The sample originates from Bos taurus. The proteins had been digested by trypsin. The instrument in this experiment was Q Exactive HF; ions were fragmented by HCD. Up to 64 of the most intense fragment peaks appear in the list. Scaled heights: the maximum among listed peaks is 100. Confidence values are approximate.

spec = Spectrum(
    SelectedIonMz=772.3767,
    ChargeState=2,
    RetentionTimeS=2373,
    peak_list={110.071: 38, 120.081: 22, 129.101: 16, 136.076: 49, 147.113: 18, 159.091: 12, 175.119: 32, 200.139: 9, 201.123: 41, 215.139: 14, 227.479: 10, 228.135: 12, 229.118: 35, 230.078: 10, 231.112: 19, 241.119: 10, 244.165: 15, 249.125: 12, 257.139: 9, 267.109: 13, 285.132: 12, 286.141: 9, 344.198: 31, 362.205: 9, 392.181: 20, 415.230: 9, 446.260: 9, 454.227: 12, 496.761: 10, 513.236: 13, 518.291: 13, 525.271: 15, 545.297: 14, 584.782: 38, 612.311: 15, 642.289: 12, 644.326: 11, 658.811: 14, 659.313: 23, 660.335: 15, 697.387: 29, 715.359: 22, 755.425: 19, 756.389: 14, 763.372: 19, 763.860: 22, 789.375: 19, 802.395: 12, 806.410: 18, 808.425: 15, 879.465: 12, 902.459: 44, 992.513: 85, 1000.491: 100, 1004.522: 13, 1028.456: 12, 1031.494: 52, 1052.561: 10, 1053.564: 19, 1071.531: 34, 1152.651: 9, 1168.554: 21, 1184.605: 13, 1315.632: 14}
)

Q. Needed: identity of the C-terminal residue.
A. R = arginine.

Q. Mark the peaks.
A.
175.12: y1
545.30: y4
660.34: y5
789.38: y6
902.46: y7
1031.49: y8
1168.55: y9
584.78: y9++
1315.63: y10
229.12: b2
513.24: b4
642.29: b5
201.12: a2
763.37: precursor-H2O++
763.86: precursor-NH3++
110.07: Imm-H
120.08: Imm-F

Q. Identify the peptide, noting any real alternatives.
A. EVFHELEDELQR, probability 99%